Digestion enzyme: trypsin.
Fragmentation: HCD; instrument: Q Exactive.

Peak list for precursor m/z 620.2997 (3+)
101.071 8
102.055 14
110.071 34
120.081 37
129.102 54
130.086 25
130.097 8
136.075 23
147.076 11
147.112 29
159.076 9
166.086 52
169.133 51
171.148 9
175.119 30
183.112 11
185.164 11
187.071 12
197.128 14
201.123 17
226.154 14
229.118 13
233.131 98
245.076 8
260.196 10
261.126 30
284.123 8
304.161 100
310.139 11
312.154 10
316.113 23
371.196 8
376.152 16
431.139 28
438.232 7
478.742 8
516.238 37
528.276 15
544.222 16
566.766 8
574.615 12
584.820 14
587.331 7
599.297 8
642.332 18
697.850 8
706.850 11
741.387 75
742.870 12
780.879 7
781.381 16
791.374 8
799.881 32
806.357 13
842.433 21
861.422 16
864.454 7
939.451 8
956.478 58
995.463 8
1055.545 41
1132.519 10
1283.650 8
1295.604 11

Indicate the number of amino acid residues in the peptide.
Residue count: 16.

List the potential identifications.
* M(ox)LDAEDIVNTPKPDER (99%)

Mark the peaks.
imm. E: 102.06
internal DA-CO: 159.08
y1: 175.12
internal DA: 187.07
b2-CH4SO: 197.13
internal LD-CO: 201.12
internal PK: 226.15
internal LD: 229.12
a2: 233.13
internal ED: 245.08
b2: 261.13
y2: 304.16
b3-CH4SO: 312.15
internal DAE: 316.11
y6 2+: 371.20
b3: 376.15
internal DAED: 431.14
internal PKPD: 438.23
y8 2+: 478.74
y4: 516.24
y9 2+: 528.28
y10 2+: 584.82
y11 2+: 642.33
y12-H2O 2+: 697.85
y12 2+: 706.85
y6: 741.39
y14-NH3 2+: 791.37
y14 2+: 799.88
y7: 842.43
y8-NH3: 939.45
y8: 956.48
y9: 1055.55
y11: 1283.65

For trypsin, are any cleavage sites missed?
Missed sites: 0.

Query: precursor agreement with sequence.
With a calculated m/z of 620.2999, the error comes to -0.3 ppm.

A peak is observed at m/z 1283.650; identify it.
The peak at m/z 1283.650 is the ion y11, which here means the last 11 residues (DIVNTPKPDER), charge 1+.